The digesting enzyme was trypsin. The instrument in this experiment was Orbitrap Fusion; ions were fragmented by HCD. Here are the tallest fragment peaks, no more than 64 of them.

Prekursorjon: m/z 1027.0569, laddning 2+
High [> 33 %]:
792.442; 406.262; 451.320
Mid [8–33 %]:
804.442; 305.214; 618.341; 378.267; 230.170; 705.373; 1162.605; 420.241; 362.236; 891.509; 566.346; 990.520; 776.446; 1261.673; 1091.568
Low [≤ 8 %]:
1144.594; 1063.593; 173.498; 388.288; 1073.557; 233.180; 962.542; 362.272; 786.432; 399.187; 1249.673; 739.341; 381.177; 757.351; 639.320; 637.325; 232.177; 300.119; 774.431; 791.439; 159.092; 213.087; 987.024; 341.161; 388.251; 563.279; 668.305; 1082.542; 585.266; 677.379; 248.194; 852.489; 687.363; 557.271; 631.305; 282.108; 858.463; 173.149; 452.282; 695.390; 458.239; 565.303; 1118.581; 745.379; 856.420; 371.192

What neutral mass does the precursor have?
Neutral mass: 2052.099 Da; formula: (m/z − 1.00728) × 2.

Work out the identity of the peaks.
[(451.320, "y1 +K[+304.2071]"), (566.346, "y2 +D"), (695.390, "y3 +E"), (792.442, "y4 +P"), (891.509, "y5 +V"), (962.542, "y6 +A"), (1063.593, "y7 +T"), (1249.673, "y8 +W"), (406.262, "b1 +[+304.2071]-T"), (618.341, "b3 +PD"), (705.373, "b4 +S"), (804.442, "b5 +V"), (990.520, "b6 +W"), (1091.568, "b7 +T"), (1162.605, "b8 +A"), (1261.673, "b9 +V"), (677.379, "y3-H2O"), (774.431, "y4-H2O"), (687.363, "b4-H2O"), (786.432, "b5-H2O"), (1073.557, "b7-H2O"), (1144.594, "b8-H2O"), (378.267, "a1"), (776.446, "a5"), (213.087, "internal-PD"), (282.108, "internal-PDS-H2O"), (300.119, "internal-PDS"), (399.187, "internal-PDSV"), (458.239, "internal-VWTA"), (585.266, "internal-PDSVW"), (159.092, "immonium W"), (305.214, "tag ion")]

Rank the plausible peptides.
[+304.2071]-TPDSVWTAVPEDK[+304.2071] (0.99)